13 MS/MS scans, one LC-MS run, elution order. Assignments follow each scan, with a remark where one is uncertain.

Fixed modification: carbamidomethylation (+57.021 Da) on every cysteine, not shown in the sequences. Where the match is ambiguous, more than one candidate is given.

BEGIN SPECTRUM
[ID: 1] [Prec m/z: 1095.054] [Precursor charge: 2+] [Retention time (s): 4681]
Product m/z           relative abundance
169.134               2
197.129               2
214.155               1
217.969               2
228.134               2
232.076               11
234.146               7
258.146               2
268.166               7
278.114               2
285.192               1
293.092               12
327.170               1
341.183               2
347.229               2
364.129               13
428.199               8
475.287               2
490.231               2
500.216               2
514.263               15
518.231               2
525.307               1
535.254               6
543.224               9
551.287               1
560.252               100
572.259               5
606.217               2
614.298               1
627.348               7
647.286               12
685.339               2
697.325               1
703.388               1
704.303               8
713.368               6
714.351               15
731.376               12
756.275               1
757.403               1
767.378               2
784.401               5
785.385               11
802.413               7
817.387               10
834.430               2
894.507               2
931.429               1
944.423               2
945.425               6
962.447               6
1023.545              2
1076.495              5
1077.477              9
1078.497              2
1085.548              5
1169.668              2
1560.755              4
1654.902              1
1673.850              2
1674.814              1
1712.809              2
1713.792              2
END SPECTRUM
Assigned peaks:
  234.15 y2
  347.23 y3
  475.29 y4
  514.26 b4
  627.35 b5
  647.29 y11^2+
  817.39 y7-NH3
  834.43 y7
  894.51 b8
  1023.55 b9
  1085.55 parent-NH3^2+
  1560.76 y14
  1673.85 y15
  1712.81 b15
Best match: IREDLPGLESNEETEQISK via the M+2 peak (fairly high, 90%)

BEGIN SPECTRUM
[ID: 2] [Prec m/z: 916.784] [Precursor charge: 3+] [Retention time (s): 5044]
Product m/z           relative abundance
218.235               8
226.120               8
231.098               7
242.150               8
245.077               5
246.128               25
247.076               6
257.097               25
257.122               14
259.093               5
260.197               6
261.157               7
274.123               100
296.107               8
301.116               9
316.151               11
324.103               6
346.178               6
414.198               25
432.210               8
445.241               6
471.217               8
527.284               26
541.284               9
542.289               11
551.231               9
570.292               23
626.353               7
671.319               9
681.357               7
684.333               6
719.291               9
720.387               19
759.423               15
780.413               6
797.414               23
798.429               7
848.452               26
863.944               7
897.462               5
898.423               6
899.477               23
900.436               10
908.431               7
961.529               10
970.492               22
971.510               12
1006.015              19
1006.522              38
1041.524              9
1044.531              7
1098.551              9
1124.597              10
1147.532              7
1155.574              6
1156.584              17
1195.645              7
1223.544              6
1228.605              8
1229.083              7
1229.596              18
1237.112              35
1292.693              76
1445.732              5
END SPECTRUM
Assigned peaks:
  231.10 EE-CO internal
  242.15 IQ internal
  246.13 a2
  257.12 NAA internal
  259.09 EE internal
  260.20 y2
  274.12 b2
  296.11 CY-CO internal
  324.10 CY internal
  551.23 b4
  719.29 b6-NH3
  720.39 y7
  848.45 y8
  961.53 y9
  970.49 y17^2+
  1006.02 y18^2+
  1006.52 y18^2+ isotope
  1041.52 y19^2+
  1098.55 y20^2+
  1124.60 y10
  1155.57 y21^2+
  1195.65 y11
  1228.61 y22-NH3^2+
  1237.11 y22^2+
  1292.69 y12
Best match: LCYNNAAFEENKPAYIQSAQSSIK via the M+2 peak (high, 99%)

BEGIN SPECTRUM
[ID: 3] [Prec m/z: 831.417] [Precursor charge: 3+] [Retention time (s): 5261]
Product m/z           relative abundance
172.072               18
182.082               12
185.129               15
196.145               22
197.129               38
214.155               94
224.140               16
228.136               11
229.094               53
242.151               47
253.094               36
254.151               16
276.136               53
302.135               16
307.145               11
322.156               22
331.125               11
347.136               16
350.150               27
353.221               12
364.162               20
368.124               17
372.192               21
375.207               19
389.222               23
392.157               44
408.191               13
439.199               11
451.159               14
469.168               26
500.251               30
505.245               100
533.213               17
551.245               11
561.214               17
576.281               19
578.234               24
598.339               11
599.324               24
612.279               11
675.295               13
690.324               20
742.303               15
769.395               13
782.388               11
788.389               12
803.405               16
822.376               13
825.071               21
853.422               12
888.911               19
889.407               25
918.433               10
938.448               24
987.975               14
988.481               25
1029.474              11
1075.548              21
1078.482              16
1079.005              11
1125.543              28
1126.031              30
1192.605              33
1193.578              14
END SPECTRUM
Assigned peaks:
  214.16 a2
  224.14 b2-H2O
  242.15 b2
  372.19 b3-NH3
  375.21 FQV internal
  389.22 b3
  408.19 y3
  500.25 b4-NH3
  505.25 y4
  576.28 y5
  598.34 b5-H2O
  599.32 b5-NH3
  690.32 y6
  788.39 y20^3+
  803.41 y7
  825.07 parent-H2O^3+
  888.91 y15^2+
  889.41 y15^2+ isotope
  918.43 y8
  938.45 y16^2+
  987.98 y17^2+
  988.48 y17^2+ isotope
  1078.48 y9
  1125.54 y19^2+
Best match: QIFQVVLNNDKNCDINAPCTK via the M+1 peak (high, 99%)

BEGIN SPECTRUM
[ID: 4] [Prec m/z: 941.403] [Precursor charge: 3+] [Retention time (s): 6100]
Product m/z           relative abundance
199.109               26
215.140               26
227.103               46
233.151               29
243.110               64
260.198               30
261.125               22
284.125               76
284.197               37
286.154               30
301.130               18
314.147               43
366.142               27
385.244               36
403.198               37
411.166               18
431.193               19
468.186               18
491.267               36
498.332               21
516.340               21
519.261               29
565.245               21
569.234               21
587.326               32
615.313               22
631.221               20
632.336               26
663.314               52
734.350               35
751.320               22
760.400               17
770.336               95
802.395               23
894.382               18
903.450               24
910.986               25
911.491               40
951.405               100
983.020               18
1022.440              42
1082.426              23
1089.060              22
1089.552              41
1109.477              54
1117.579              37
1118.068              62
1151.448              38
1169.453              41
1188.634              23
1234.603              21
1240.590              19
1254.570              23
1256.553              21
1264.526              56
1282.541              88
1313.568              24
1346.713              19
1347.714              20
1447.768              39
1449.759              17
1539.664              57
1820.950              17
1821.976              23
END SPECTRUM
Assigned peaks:
  199.11 PE-CO internal
  227.10 PE internal
  260.20 y2
  284.13 PEG internal
  301.13 b2
  431.19 PEGF internal
  491.27 y4
  565.25 b4
  663.31 y6
  734.35 y7
  751.32 b5
  770.34 y15^2+
  894.38 y8
  951.41 y9
  1022.44 y10
  1082.43 b8
  1109.48 y11
  1151.45 b9-H2O
  1169.45 b9
  1256.55 y12
  1264.53 b10-H2O
  1282.54 b10
  1313.57 y13
  1539.66 y15
Best match: HYYTWSEDSLPEGFSAGCAGDCAIK via the M+1 peak (high, 99%)

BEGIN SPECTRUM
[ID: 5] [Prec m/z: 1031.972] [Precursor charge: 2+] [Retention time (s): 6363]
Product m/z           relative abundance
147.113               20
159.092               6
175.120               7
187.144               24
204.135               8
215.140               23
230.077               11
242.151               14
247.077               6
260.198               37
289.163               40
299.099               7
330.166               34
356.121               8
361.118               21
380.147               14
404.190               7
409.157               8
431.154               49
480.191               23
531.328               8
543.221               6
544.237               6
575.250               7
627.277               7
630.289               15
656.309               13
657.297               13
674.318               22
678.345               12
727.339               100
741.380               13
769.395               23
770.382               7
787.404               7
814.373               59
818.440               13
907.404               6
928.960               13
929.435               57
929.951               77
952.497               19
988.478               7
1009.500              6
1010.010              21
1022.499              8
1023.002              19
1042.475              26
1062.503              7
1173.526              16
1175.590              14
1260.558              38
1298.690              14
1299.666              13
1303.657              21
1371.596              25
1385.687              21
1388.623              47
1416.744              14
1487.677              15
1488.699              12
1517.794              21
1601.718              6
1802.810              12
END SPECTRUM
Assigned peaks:
  175.12 y1
  187.14 a2
  215.14 b2
  230.08 DN internal
  247.08 DM internal
  289.16 y2
  330.17 b3
  361.12 DMN internal
  404.19 y3
  575.25 b5
  630.29 y5
  656.31 b6-H2O
  657.30 b6-NH3
  674.32 b6
  727.34 y6
  814.37 y7
  1042.48 y9
  1173.53 y10
  1260.56 y11
  1371.60 y12-NH3
  1388.62 y12
  1487.68 y13
  1601.72 y14
Best match: TIDMNVQSMLDSPPEDNR via the M+1 peak (high, 99%)

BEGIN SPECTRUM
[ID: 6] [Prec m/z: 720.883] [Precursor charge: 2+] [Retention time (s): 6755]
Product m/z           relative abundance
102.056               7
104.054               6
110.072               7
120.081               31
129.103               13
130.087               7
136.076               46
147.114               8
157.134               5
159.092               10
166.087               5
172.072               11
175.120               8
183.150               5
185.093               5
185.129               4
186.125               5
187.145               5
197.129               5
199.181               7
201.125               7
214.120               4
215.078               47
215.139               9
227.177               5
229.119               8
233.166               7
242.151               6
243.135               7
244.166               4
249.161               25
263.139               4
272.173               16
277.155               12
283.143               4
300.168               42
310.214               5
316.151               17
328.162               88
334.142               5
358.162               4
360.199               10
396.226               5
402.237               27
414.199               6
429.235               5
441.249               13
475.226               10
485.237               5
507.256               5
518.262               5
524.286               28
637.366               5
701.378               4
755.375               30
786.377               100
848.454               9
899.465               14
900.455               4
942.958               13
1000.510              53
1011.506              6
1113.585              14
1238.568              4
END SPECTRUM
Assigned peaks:
  175.12 y1
  187.15 IT-CO internal
  197.13 PV internal
  199.18 LI-CO internal
  215.08 b2
  215.14 IT internal
  227.18 LI internal
  300.17 a3
  310.21 IPV internal
  328.16 b3
  360.20 y3
  441.25 b4
  475.23 y4
  524.29 b5-H2O
  637.37 b6-H2O
  786.38 y7
  899.47 y8
  1000.51 y9
  1113.59 y10
Best match: [Carbamyl]-GNLITIPVDDNAR (fairly high, 85%)

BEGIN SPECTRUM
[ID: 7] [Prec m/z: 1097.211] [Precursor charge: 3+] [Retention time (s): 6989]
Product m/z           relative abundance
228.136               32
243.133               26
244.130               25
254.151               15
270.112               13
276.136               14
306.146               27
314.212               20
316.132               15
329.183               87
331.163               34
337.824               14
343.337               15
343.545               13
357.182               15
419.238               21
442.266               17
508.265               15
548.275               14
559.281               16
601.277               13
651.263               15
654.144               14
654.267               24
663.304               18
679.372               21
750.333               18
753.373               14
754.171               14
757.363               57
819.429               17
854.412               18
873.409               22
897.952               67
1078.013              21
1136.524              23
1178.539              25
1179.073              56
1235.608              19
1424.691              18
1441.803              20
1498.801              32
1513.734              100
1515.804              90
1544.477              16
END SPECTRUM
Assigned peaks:
  329.18 b3
  419.24 y3
  442.27 b4
  757.36 y15^2+
  819.43 b7
  897.95 y18^2+
  1178.54 y24^2+
  1513.73 y15
Best match: TLNLTEFLSDGSSQPALPTASQGASHGNSPFR via the M+2 peak (low, 55%)

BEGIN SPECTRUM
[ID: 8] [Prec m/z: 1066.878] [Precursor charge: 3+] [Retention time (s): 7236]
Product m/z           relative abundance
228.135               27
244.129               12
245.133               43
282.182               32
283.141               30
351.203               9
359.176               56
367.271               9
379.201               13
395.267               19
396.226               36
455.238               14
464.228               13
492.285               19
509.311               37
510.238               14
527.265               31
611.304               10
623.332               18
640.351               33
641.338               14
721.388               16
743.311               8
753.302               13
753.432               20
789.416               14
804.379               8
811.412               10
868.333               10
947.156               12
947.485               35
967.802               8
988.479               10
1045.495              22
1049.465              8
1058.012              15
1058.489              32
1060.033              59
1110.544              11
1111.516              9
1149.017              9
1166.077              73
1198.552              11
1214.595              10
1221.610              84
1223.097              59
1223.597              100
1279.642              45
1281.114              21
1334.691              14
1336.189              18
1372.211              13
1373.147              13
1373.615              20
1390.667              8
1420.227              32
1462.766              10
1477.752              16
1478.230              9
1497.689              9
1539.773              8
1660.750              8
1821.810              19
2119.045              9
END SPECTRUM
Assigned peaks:
  228.14 IN internal
  244.13 DK internal
  245.13 b2
  282.18 PAL internal
  283.14 NPA internal
  359.18 b3
  395.27 PALI internal
  396.23 INPA internal
  464.23 y4
  509.31 PALIN internal
  510.24 b5-NH3
  527.27 b5
  611.30 y11^2+
  623.33 b6-NH3
  640.35 b6
  753.43 b7
  789.42 y14^2+
  811.41 y7
  947.16 y26^3+
  947.49 b9-NH3
  1060.03 y19^2+
  1166.08 y21^2+
  1214.60 y22-NH3^2+
  1221.61 y11
  1223.10 y22^2+
  1223.60 y22^2+ isotope
  1279.64 y23^2+
  1334.69 y12
  1336.19 y24^2+
  1420.23 y26^2+
  1462.77 y13
  2119.05 y19
Best match: MINPALINPDPLSDEDKLPNAQYAISMAR via the M+1 peak (fairly high, 90%)

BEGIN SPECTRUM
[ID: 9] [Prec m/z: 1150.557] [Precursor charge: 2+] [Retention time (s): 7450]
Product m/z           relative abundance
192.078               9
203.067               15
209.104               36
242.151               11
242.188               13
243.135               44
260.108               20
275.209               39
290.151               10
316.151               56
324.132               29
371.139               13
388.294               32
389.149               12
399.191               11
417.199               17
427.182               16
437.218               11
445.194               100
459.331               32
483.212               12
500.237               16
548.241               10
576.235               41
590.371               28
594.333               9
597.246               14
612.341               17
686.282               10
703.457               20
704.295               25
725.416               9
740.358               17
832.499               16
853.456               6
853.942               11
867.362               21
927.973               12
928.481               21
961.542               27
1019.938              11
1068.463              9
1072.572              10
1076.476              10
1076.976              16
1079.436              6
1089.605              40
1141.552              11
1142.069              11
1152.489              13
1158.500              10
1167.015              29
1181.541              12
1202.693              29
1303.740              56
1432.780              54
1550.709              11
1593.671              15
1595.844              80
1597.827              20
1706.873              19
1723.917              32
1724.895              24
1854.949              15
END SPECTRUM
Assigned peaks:
  203.07 b2
  242.15 LQ internal
  242.19 LK internal
  243.14 LE internal
  260.11 MQ internal
  275.21 y2
  316.15 b3
  371.14 EMQ-H2O internal
  388.29 y3
  389.15 EMQ internal
  417.20 a4
  427.18 b4-H2O
  445.19 b4
  459.33 y4
  500.24 LQEE internal
  548.24 a5
  576.24 b5
  590.37 y5
  686.28 b6-H2O
  703.46 y6
  704.30 b6
  832.50 y7
  853.46 y14-H2O^2+
  853.94 y14-NH3^2+
  867.36 b7
  927.97 y15^2+
  928.48 y15^2+ isotope
  961.54 y8
  1072.57 y9-NH3
  1079.44 b9-H2O
  1089.61 y9
  1141.55 parent-NH3^2+
  1202.69 y10
  1303.74 y11
  1432.78 y12
  1595.84 y13
  1706.87 y14-NH3
  1854.95 y15
Best match: SDLEMQYETLQEELMALKK via the M+1 peak (fairly high, 90%)

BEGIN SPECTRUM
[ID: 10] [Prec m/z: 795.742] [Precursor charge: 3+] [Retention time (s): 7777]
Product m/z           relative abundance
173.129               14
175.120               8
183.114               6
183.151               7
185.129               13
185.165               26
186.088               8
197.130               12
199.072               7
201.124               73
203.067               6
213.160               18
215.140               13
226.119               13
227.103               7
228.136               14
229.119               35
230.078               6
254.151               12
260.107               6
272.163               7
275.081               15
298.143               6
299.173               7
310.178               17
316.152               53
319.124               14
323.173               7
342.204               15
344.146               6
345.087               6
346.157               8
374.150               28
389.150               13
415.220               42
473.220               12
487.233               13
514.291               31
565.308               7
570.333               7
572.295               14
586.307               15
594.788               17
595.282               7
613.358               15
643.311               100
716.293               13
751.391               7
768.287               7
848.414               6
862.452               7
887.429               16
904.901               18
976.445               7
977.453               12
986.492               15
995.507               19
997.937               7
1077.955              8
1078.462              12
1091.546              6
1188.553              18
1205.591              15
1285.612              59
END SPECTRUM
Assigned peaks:
  185.17 IV-CO internal
  201.12 DI-CO internal
  203.07 b2
  213.16 IV internal
  226.12 PQ internal
  229.12 DI internal
  260.11 VC internal
  275.08 CGG internal
  298.14 b3-H2O
  310.18 y2
  316.15 b3
  323.17 PPQ internal
  374.15 VCGG internal
  415.22 b4
  473.22 y7-H2O^2+
  514.29 b5
  570.33 y4
  594.79 y9^2+
  613.36 b6
  643.31 y10^2+
  716.29 PPQDYD internal
  848.41 y6
  887.43 b9
  986.49 b10
  1188.55 y9
  1285.61 y10
Best match: SDIVVVCGGVIPPQDYDFLYK via the M+1 peak (high, 99%)

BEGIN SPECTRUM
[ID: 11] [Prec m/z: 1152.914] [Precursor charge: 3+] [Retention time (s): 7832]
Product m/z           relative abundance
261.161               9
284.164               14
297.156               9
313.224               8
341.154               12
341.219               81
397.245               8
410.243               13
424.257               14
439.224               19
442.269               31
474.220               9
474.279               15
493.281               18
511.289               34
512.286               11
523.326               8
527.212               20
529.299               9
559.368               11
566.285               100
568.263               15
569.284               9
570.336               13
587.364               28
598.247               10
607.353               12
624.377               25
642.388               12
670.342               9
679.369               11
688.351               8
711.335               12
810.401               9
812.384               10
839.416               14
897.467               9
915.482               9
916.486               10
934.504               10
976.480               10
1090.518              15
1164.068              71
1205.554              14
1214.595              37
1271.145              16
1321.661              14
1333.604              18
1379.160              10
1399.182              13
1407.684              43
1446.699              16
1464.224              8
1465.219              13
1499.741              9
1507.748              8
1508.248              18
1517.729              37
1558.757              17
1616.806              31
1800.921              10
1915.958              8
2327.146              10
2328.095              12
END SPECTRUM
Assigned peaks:
  313.22 a3
  341.22 b3
  424.26 b4-H2O
  439.22 y3
  442.27 b4
  511.29 b5-H2O
  527.21 PDQAD internal
  529.30 b5
  568.26 y4
  598.25 PDQADA internal
  624.38 b6-H2O
  642.39 b6
  839.42 y7
  897.47 b9-H2O
  915.48 b9
  916.49 b9 isotope
  976.48 y8
  1090.52 y9
  1164.07 y21^2+
  1205.55 y10
  1214.60 y22^2+
  1271.15 y23^2+
  1321.66 y24^2+
  1333.60 y11
  1379.16 y25^2+
  1399.18 y26-NH3^2+
  1407.68 y26^2+
  1446.70 y12
  1464.22 y27^2+
  1499.74 y13-H2O
  1507.75 y28^2+
  1508.25 y28^2+ isotope
  1517.73 y13
  1616.81 y14
  1800.92 y16
  1915.96 y17
  2327.15 y21
Best match: NLLTSLGDTLTPDQADAIVALQDNHGTIEYEK via the M+1 peak (high, 99%)

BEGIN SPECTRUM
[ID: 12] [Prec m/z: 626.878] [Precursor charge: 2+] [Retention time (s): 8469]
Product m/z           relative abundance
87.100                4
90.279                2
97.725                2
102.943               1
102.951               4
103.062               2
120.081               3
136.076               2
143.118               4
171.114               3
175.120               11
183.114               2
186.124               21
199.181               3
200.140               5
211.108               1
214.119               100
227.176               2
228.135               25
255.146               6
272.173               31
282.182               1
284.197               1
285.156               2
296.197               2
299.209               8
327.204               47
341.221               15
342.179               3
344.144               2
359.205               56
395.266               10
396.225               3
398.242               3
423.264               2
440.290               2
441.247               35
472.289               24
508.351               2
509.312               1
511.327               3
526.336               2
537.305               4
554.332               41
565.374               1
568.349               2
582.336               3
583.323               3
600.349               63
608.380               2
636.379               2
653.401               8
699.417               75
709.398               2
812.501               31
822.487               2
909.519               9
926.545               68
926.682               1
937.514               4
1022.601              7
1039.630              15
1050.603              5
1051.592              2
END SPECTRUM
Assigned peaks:
  175.12 y1
  186.12 a2
  199.18 IL-CO internal
  200.14 LN-CO internal
  214.12 b2
  227.18 IL internal
  228.14 LN internal
  255.15 y2-NH3
  272.17 y2
  299.21 a3
  327.20 b3
  341.22 ILN internal
  342.18 y3-NH3
  359.21 y3
  398.24 y7-NH3^2+
  440.29 LNLV internal
  441.25 b4
  472.29 y4
  526.34 a5
  537.31 b5-NH3
  554.33 b5
  568.35 y10-NH3^2+
  582.34 y5-H2O
  583.32 y5-NH3
  600.35 y5
  636.38 b6-NH3
  653.40 b6
  699.42 y6
  812.50 y7
  909.52 y8-NH3
  926.55 y8
  1022.60 y9-NH3
  1039.63 y9
Best match: [Carbamyl]-GILNLVQISPR (fairly high, 90%)

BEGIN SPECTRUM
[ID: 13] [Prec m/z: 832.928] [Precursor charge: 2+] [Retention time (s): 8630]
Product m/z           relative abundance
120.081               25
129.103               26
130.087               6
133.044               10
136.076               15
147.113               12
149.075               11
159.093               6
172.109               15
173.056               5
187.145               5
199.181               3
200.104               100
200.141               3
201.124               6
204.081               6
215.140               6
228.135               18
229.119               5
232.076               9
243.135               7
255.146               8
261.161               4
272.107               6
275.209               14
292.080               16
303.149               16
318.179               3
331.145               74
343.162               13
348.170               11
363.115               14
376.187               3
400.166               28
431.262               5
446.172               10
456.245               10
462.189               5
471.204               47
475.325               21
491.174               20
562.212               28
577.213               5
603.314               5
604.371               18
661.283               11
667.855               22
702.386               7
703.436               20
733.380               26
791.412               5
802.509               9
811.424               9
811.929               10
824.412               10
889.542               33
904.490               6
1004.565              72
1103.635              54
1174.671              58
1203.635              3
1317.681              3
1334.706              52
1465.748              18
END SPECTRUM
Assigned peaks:
  129.10 y1-H2O
  130.09 y1-NH3
  133.04 immonium C(cam)
  147.11 y1
  172.11 a2
  200.10 b2
  201.12 SL internal
  204.08 CA-CO internal
  229.12 VE internal
  232.08 CA internal
  275.21 y2
  292.08 MC internal
  303.15 a3
  331.15 b3
  363.12 MCA internal
  446.17 CAVD internal
  462.19 VMCA internal
  475.33 y4
  491.17 b4
  562.21 b5
  604.37 y5
  661.28 b6
  667.86 y12^2+
  703.44 y6
  733.38 y13^2+
  802.51 y7
  824.41 parent-NH3^2+
  889.54 y8
  1004.57 y9
  1103.64 y10
  1174.67 y11
  1317.68 y12-NH3
  1334.71 y12
  1465.75 y13
Best match: [Carbamyl]-GVMCAVDSVVESLKK (fairly high, 90%)

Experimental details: The sample was prepared from Nematostella vectensis. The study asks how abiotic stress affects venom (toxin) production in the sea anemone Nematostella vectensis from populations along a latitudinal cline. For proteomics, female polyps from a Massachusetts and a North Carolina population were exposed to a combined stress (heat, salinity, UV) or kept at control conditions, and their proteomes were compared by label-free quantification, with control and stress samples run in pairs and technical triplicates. Experimental condition: material: whole polyps (3 females pooled); strain: North Carolina population; treatment: control (20 °C, normal conditions). The digestion used trypsin. MS/MS on Q Exactive, fragmentation by HCD.